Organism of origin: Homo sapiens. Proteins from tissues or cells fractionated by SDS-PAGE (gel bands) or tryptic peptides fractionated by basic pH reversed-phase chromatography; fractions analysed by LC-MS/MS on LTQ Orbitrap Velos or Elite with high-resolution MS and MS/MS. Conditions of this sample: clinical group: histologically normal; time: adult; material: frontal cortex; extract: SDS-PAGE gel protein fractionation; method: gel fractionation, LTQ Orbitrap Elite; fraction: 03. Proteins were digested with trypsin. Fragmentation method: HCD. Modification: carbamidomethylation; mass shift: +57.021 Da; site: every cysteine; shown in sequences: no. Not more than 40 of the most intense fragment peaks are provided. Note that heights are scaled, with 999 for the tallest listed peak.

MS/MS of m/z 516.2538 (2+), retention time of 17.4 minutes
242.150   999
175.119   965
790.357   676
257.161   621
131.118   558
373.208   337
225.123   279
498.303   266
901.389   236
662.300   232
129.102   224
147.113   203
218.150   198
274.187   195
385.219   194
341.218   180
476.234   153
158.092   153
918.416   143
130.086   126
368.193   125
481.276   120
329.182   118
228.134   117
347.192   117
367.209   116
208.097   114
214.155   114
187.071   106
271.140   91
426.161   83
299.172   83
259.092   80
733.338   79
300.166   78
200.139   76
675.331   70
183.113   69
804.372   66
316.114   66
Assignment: LQGAGEEEAK
Estimated probability: 99%
Other contenders: nothing close
Mods: none
Precursor error: -0.1 ppm
Share of listed intensity explained: 49%
Bond coverage: 8 of 9
Source protein: Ryanodine receptor 2 (RYR2, Q92736)
Location: 1875-1884
Protein's organism: Homo sapiens
Explained peaks: 242.15 b2; 790.36 y8; 225.12 b2-NH3; 901.39 y9-NH3; 662.30 y6; 129.10 y1-H2O; 147.11 y1; 218.15 y2; 476.23 y4; 918.42 y9; 130.09 y1-NH3; 329.18 y3-H2O; 347.19 y3; 214.16 a2; 187.07 internal GE; 299.17 b3; 259.09 internal EE; 733.34 y7; 200.14 y2-H2O; 316.11 internal GEE